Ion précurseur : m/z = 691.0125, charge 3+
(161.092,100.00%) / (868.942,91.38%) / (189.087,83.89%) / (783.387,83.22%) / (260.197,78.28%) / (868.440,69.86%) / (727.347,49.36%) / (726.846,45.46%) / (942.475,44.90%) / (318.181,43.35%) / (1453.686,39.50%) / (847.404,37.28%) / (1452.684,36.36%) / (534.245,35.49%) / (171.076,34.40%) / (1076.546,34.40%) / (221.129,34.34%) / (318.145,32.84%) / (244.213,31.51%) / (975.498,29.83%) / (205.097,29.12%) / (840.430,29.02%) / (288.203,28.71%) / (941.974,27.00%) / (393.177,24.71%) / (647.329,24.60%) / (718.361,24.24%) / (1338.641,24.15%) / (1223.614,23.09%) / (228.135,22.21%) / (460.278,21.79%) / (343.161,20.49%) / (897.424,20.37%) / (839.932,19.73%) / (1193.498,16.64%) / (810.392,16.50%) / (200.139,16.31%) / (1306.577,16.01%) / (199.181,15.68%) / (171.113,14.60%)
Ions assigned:
ion	m/z
a2	161.092
y15²⁺+i	868.942
b2	189.087
y13²⁺	783.387
y2	260.197
y15²⁺	868.440
y12²⁺+i	727.347
y12²⁺	726.846
y16²⁺+i	942.475
internal-FGI	318.181
y12+i	1453.686
y7	847.404
y12	1452.684
b2-H2O	171.076
y9	1076.546
b3-H2O	318.145
y8	975.498
internal-FG	205.097
y14²⁺+i	840.430
y16²⁺	941.974
b4	393.177
y6	718.361
y11	1338.641
y10	1223.614
internal-IN	228.135
y4	460.278
internal-IND	343.161
y14²⁺	839.932
internal-IN-CO	200.139
internal-GI	171.113
Potential peptides:
- STFGIINDFTKEEEAEIK [secure]
PTMs: none
Elemental formula: C92H143N21O33
Precursor mass error: -0.0 ppm
Share of listed intensity explained: 84%
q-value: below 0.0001
From protein: Glycoprotein FP21, putative (EHI_065310, B1N401)
Residues: 133-150
Protein's organism: Entamoeba histolytica
Order taken from the database: S1-T2, A15-E16, I17-K18

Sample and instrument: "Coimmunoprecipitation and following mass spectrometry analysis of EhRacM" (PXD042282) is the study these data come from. Taxonomy: Entamoeba histolytica HM-1:IMSS. DSP crosslinking, anti-HA agarose immunoprecipitation, HA-peptide elution; SP3 cleanup, reduction/alkylation, on-bead trypsin digestion; nanoLC C18 reverse-phase, Orbitrap Fusion Lumos DDA with HCD; Mascot/Scaffold search. Protease for the digest: trypsin. Instrument of acquisition: Orbitrap Fusion Lumos.